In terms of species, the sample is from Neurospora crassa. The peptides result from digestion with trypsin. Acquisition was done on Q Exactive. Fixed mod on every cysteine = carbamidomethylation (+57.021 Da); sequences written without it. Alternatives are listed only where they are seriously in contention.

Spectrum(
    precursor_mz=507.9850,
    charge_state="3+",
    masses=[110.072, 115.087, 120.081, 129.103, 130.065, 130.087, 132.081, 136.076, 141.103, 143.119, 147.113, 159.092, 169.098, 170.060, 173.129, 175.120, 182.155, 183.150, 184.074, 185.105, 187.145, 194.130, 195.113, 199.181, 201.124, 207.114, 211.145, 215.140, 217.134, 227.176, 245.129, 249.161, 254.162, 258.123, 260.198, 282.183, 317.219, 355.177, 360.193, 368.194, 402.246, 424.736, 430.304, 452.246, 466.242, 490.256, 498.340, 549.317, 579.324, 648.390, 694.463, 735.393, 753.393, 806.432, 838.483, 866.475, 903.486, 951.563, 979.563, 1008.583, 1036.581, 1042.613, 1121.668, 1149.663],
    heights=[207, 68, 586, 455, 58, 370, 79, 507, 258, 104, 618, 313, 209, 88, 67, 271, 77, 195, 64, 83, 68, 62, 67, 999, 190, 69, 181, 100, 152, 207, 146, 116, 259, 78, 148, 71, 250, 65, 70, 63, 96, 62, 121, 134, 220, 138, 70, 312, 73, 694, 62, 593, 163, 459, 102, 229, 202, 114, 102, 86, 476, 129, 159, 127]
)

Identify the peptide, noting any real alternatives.
ILPRPDLSSLLGIK (prob. 99%)

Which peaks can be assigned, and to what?
129.103: y1-H2O, 130.087: y1-NH3, 147.113: y1, 199.181: a2, 227.176: b2, 260.198: y2, 317.219: y3, 430.304: y4, 466.242: PRPD internal, 579.324: PRPDL internal, 648.390: y12++, 951.563: a9, 979.563: b9, 1042.613: y10

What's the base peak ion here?
That peak, m/z 199.181, is a2: the first 2 residues (IL), charge 1+, minus CO.

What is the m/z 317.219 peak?
m/z 317.219 is assigned as y3, that is, the last 3 residues (GIK), charge 1+.